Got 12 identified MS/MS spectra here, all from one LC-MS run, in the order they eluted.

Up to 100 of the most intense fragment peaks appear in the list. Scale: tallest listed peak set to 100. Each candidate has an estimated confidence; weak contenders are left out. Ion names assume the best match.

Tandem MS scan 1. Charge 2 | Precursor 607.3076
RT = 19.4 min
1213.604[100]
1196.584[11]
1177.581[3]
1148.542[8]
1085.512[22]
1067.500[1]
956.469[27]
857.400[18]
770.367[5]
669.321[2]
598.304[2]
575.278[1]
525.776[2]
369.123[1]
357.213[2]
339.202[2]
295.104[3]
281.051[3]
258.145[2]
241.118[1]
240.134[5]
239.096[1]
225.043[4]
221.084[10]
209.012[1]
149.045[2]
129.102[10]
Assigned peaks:
y5	669.321
y6 +T	770.367
y7 +S	857.400
y8 +V	956.469
y9 +E	1085.512
b2 +KE	258.145
b3 +V	357.213
y9-H2O	1067.500
b2-H2O	240.134
b2-NH3	241.118
b3-H2O	339.202
p-H2O^2	598.304
p	1213.604
Hits:
- KEVSTTERTY (high)
Modifications: none
Mass error: +1.7 ppm
Intensity explained: 76%

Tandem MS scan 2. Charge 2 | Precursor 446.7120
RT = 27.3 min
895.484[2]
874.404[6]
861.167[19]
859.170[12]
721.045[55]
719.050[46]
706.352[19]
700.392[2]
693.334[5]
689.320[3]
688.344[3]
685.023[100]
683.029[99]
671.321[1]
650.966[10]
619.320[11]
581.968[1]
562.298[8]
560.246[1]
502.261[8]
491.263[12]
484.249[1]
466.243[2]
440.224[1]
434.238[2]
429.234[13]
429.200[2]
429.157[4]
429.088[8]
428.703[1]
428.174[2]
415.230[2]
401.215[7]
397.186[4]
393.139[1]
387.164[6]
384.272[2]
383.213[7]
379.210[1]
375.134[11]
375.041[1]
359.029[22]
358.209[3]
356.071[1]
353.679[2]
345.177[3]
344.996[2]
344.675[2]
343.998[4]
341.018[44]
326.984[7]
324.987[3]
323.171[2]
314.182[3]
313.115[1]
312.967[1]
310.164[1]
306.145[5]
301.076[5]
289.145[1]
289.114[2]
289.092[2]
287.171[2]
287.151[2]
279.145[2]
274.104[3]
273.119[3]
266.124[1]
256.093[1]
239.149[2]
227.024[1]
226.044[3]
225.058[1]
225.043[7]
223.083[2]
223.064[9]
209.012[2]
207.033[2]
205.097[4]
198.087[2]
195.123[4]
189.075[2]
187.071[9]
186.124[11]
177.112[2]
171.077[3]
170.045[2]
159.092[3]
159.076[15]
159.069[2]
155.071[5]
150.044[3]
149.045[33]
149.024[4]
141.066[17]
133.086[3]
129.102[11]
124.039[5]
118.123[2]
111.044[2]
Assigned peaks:
y1 +W	205.097
y2 +T	306.145
y3 +K	434.238
y4 +G	491.263
y5 +A	562.298
y6 +G	619.320
y6^2	310.164
y7 +S	706.352
y7^2	353.679
b2 +GE	187.071
b3 +S	274.104
y7-H2O	688.344
y7-NH3	689.320
y7-H2O^2	344.675
b3-H2O	256.093
b4-H2O	313.115
a2	159.076
imm W	159.092
Hits:
- GESGAGKTW (fairly high)
Modifications: none
Mass error: +0.9 ppm
Intensity explained: 13%

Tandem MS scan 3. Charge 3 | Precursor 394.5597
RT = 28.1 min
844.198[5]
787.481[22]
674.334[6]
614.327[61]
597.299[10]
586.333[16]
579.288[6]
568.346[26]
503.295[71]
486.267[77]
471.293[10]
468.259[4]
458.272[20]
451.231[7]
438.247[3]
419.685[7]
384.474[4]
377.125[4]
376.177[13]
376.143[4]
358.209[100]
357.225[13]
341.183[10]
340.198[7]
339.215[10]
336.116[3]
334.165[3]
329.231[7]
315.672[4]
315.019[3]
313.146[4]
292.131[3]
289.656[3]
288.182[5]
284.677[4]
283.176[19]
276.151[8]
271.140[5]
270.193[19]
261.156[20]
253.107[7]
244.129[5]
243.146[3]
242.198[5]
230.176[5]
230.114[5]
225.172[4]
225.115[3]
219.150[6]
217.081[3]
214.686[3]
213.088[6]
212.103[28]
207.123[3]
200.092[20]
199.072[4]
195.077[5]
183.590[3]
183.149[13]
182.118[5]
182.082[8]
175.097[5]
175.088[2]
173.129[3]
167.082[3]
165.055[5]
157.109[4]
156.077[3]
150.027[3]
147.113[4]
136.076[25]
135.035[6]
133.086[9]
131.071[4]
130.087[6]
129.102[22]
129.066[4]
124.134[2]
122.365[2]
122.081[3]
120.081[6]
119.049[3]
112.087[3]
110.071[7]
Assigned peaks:
y1 +K	147.113
y2 +N	261.156
y3 +P	358.209
y4 +L	471.293
y5 +P	568.346
y5^2	284.677
b2 +RI	270.193
b3 +S	357.225
b4 +E	486.267
b5 +Q	614.327
y1-H2O	129.102
y1-NH3	130.087
y2-H2O	243.146
y2-NH3	244.129
y3-NH3	341.183
b3-H2O	339.215
b3-NH3	340.198
b4-H2O	468.259
b5-NH3	597.299
a2	242.198
a3	329.231
a4	458.272
a5	586.333
int SE-H2O	199.072
int PN	212.103
int SE	217.081
imm R-NH3	112.087
Hits:
- RISEQPLPNK (high)
Modifications: none
Mass error: +0.7 ppm
Intensity explained: 55%

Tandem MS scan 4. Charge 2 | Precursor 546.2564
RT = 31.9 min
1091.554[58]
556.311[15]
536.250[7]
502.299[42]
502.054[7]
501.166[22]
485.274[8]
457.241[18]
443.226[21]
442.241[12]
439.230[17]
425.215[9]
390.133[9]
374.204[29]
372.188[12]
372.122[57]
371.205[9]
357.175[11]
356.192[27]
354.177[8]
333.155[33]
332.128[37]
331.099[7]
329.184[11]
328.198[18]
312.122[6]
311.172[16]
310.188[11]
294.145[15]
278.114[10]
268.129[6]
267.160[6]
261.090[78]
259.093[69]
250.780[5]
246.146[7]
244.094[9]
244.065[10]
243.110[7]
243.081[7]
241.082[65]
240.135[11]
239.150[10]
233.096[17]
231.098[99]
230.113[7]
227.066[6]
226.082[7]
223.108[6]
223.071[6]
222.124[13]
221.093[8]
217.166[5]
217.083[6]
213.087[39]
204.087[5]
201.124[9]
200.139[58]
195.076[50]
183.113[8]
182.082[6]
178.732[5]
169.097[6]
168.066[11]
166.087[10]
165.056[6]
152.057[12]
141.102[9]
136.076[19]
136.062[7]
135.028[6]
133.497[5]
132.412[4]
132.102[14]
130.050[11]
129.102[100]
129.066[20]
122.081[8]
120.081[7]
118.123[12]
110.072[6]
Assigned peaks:
y1 +L	132.102
y2 +N	246.146
y3 +Q	374.204
y4 +K	502.299
b2 +EE	259.093
b3 +M	390.133
y3-H2O	356.192
y3-NH3	357.175
y4-NH3	485.274
y5-NH3	556.311
b2-H2O	241.082
b3-H2O	372.122
b4-H2O	501.166
a2	231.098
int EAK-H2O	311.172
int AKQ	328.198
int EAK	329.184
int MEA	332.128
int KQN	371.205
int AKQN	442.241
int EAKQ	457.241
Hits:
- EEMEAKQNL (high)
Modifications: none
Mass error: +1.6 ppm
Intensity explained: 40%

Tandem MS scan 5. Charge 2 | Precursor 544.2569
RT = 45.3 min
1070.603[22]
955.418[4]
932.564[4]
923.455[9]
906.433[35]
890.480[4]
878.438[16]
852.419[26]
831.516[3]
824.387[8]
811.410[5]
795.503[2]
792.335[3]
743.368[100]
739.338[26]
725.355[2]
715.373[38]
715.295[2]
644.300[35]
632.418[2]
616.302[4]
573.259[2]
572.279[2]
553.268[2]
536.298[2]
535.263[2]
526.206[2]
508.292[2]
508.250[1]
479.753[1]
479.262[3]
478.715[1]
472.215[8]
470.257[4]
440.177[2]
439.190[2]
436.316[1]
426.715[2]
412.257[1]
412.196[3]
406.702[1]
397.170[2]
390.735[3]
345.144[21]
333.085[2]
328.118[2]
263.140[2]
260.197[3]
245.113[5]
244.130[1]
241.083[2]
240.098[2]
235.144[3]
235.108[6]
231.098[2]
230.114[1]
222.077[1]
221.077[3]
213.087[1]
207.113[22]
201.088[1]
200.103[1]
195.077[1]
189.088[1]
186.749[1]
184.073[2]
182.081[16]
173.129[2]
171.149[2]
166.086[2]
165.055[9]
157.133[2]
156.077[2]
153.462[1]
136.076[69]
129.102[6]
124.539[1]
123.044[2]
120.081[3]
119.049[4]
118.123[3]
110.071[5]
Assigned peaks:
y1 +Y	182.081
y2 +Y	345.144
y5 +TAV	616.302
b4	472.215
b5 +T	573.259
b6 +A	644.300
b7 +V	743.368
b8 +Y	906.433
b7-H2O	725.355
a7	715.373
a8	878.438
int AE	201.088
int VY-CO	235.144
int VY	263.140
imm Y	136.076
Hits:
- RAEDTAVYY (fairly high)
Modifications: none
Mass error: +1.0 ppm
Intensity explained: 57%

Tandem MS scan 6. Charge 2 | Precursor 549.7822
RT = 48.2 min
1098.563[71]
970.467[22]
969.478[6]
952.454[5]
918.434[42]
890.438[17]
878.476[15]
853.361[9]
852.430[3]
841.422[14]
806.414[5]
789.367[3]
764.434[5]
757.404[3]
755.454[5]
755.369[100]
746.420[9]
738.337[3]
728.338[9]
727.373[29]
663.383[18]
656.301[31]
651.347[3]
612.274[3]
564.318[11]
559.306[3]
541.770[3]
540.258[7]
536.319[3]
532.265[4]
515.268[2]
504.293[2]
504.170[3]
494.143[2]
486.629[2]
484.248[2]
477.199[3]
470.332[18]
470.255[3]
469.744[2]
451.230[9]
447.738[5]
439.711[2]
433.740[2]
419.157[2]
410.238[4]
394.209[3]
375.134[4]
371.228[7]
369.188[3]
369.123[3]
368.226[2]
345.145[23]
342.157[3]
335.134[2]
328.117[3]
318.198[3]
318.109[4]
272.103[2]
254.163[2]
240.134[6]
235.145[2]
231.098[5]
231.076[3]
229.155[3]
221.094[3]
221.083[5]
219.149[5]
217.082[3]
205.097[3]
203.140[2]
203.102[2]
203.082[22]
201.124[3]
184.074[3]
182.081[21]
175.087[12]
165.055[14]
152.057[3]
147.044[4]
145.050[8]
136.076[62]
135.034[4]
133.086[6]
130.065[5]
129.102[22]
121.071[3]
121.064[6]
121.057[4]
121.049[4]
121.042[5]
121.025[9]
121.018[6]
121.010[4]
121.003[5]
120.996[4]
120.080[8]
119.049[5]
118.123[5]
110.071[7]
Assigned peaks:
y1 +W	205.097
y2 +H	342.157
y4 +PT	540.258
y6 +ST	728.338
y7 +I	841.422
y8 +E	970.467
b3 +KEI	371.228
b5 +ST	559.306
b7 +PT	757.404
b8^2 +H	447.738
y8-H2O	952.454
b2-H2O	240.134
p	1098.563
imm H	110.071
Hits:
- KEISTPTHW (fairly high)
Modifications: none
Mass error: -0.6 ppm
Intensity explained: 18%

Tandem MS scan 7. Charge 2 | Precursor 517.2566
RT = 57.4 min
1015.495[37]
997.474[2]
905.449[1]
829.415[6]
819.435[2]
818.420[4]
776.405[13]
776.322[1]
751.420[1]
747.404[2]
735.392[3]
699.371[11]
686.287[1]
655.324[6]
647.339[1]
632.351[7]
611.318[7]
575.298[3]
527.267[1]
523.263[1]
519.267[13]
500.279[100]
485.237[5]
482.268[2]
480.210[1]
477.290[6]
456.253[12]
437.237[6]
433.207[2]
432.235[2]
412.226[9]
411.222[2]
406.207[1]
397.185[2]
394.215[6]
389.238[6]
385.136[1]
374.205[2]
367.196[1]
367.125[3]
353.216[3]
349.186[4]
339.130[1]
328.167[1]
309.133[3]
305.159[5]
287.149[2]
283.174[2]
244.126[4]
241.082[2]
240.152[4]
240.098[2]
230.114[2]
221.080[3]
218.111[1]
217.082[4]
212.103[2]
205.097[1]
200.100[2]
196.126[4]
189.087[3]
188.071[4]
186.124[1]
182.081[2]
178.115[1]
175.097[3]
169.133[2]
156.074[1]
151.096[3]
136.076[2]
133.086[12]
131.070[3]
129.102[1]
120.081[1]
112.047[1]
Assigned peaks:
y1 +W	205.097
y3 +AR	432.235
y4 +S	519.267
y5 +L	632.351
y7 +GS	776.405
y8 +E	905.449
b8	829.415
b2-H2O	240.098
b2-NH3	241.082
b4-NH3	385.136
b8-H2O^2	406.207
a2	230.114
Hits:
- QEGSLSARW (fairly high)
Modifications: none
Mass error: -0.2 ppm
Intensity explained: 13%

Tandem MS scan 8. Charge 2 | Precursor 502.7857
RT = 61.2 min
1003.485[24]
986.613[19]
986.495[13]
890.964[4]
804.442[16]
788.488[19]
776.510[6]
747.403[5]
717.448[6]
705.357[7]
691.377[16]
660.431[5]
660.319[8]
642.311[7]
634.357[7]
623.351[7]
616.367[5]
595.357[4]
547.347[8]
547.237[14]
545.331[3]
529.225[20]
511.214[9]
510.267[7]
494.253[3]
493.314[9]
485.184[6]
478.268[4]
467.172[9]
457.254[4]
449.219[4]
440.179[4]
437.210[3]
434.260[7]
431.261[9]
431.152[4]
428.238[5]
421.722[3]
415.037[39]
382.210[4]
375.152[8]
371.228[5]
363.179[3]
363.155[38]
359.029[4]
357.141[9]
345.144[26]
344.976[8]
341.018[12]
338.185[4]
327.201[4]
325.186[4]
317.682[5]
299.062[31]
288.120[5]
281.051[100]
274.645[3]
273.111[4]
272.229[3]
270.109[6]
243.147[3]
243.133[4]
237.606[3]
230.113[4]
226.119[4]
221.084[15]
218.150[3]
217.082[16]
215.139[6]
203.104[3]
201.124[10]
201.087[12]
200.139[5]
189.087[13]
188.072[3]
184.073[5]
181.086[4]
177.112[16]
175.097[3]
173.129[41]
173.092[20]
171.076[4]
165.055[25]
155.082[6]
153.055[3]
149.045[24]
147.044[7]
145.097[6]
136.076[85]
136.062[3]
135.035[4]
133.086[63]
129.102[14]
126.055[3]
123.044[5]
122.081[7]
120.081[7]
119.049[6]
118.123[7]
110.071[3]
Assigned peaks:
y4	434.260
y5 +I	547.347
y6 +I	660.431
y7 +G	717.448
y8 +A	788.488
b2 +SE	217.082
b3 +A	288.120
b4 +G	345.144
y2-H2O	201.124
b3-H2O	270.109
b9-H2O^2	428.238
a2	189.087
Hits:
- SEAGIISKSL (fairly high)
Modifications: none
Mass error: +1.9 ppm
Intensity explained: 11%

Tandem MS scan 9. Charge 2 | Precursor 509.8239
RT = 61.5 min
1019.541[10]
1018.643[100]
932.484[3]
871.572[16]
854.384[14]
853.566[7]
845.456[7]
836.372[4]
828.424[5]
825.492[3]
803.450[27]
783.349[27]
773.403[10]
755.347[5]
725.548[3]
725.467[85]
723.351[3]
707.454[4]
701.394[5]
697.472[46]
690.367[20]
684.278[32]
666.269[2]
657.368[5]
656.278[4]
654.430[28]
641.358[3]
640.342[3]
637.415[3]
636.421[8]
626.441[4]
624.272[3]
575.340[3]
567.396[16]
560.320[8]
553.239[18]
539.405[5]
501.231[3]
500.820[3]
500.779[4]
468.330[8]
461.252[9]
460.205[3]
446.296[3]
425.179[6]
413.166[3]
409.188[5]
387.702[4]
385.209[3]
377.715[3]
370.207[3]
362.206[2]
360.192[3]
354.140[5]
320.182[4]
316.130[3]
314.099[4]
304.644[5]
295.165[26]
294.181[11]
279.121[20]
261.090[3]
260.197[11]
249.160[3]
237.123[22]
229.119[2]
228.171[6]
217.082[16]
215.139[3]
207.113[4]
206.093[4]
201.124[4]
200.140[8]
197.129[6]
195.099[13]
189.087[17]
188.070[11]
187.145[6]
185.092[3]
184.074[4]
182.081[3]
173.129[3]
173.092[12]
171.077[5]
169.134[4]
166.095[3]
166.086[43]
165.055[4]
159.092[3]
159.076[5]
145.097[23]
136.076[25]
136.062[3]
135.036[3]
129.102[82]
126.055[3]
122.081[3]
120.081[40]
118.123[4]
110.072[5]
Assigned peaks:
y1 +F	166.086
y2 +K	294.181
b4	468.330
b5 +V	567.396
b6 +S	654.430
b7 +A	725.467
b8 +K	853.566
b6-H2O	636.421
b7-H2O	707.454
a5	539.405
a7	697.472
p-H2O^2	500.820
p	1018.643
imm F	120.081
Hits:
- RVLVVSAKF (fairly high)
Modifications: none
Mass error: -0.2 ppm
Intensity explained: 36%
Likely co-fragmented peptide: SEHAQMVAF, charge 2, m/z 510.23; its peaks: b2 217.082, y2 237.123, b3 354.140, b4 425.179, b5 553.239, b6 684.278, b7 783.349, b8 854.384

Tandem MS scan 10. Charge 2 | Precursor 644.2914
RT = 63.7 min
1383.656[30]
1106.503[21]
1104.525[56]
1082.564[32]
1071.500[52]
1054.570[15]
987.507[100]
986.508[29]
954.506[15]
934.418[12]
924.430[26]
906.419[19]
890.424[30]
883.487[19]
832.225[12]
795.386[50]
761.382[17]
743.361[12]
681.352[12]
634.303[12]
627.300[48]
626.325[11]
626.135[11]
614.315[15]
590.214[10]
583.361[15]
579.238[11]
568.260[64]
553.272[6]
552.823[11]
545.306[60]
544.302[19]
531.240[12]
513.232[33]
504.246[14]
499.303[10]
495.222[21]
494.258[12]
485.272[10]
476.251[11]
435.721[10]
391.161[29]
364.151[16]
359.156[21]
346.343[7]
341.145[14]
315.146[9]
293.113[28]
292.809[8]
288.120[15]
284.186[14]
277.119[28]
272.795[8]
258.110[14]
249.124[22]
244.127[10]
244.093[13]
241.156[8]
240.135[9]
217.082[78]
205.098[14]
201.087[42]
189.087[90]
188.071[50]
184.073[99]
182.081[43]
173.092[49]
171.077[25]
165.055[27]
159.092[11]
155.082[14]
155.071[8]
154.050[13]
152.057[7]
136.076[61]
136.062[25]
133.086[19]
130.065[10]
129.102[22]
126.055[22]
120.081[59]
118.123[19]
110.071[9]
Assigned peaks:
y1 +Y	182.081
y4 +KEE	568.260
y5 +I	681.352
y6 +N	795.386
y7 +E	924.430
y8 +F	1071.500
b2 +SE	217.082
b3 +F	364.151
b9	1106.503
y2-H2O	293.113
y7-H2O	906.419
b5-NH3	590.214
a2	189.087
int FEN	391.161
int ENIK	485.272
int FENI	504.246
imm F	120.081
imm Y	136.076
Hits:
- SEFENIKEEY (high)
Modifications: none
Mass error: +1.2 ppm
Intensity explained: 33%

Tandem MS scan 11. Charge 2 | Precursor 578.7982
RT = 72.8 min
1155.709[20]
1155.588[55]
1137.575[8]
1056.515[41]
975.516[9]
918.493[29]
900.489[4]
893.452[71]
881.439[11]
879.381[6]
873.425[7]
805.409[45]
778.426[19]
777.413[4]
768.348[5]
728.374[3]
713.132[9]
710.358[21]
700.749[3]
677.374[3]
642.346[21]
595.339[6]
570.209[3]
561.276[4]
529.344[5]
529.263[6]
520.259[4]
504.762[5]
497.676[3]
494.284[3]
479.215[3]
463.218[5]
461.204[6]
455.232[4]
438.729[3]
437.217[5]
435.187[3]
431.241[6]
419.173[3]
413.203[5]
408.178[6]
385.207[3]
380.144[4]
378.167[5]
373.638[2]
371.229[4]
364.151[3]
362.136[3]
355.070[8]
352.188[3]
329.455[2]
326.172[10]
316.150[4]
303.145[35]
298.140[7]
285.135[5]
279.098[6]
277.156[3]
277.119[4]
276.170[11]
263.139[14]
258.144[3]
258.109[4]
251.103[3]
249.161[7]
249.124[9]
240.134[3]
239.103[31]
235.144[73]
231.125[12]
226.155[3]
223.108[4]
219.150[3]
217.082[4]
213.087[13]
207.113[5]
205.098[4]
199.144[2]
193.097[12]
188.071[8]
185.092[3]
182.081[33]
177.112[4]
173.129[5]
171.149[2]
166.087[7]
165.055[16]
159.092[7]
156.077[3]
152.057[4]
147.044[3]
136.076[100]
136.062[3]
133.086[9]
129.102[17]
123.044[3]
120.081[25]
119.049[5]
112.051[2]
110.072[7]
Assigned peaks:
y1 +Y	182.081
y2 +G	239.103
y3 +L	352.188
b2 +KE	258.144
b3 +I	371.229
b6 +AEA	642.346
b7 +Y	805.409
b8 +L	918.493
b9 +G	975.516
y8-H2O	881.439
b2-H2O	240.134
b5-H2O^2	277.156
b8-H2O	900.489
a7	777.413
int EAY	364.151
int IAEA	385.207
int AEAY	435.187
imm Y	136.076
Hits:
- KEIAEAYLGY (high)
Modifications: none
Mass error: +0.6 ppm
Intensity explained: 29%
Likely co-fragmented peptide: VYDTVFKHF, charge 2, m/z 578.30; its peaks: y1 166.087, b2 263.139, y2 303.145, b3 378.167, y3 431.241, b4 479.215, y5 677.374, y6 778.426, y7 893.452, y8 1056.515

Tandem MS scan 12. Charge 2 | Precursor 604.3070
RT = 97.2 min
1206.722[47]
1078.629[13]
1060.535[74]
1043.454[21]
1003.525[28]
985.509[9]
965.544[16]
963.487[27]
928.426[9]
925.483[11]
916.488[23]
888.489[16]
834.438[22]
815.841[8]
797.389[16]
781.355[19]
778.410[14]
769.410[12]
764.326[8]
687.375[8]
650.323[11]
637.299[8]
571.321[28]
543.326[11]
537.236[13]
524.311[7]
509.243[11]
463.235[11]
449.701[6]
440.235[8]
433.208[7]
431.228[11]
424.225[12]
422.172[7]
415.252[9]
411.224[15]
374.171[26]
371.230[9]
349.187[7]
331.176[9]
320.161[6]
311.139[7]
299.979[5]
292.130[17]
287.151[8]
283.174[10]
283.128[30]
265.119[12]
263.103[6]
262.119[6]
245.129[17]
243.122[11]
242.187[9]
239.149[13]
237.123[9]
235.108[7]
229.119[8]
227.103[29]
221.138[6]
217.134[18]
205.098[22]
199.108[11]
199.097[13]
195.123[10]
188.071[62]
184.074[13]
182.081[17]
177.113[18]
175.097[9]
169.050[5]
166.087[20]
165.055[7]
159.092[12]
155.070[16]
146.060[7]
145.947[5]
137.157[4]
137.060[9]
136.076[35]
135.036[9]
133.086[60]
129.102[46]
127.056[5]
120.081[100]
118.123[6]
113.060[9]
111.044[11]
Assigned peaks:
y1 +Y	182.081
y2 +T	283.128
y3 +K	411.224
y4 +L	524.311
y5 +Y	687.375
y6 +F	834.438
y7 +E	963.487
y8 +P	1060.535
b2 +FP	245.129
b3 +E	374.171
b6 +FYL	797.389
b7 +K	925.483
y2-H2O	265.119
a2	217.134
int FYL	424.225
int PEFY	537.236
int PEFYL	650.323
int PEFYLK	778.410
imm F	120.081
imm Y	136.076
Hits:
- FPEFYLKTY (high)
Modifications: none
Mass error: +2.8 ppm
Intensity explained: 35%

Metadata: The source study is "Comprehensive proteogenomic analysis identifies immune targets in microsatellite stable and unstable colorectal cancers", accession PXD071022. The analysed material came from Homo sapiens. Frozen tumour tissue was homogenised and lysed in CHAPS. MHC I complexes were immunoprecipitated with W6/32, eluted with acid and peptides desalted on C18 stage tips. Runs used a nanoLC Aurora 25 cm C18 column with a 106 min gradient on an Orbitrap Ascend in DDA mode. Sample conditions: material: primary tumor tissue (sigmoid colon); clinical group: colon adenocarcinoma; extract: HLA class I peptides (W6/32 immunoprecipitation). Digestion protocol: none (no protease). Measurements were performed with Orbitrap Ascend as the instrument.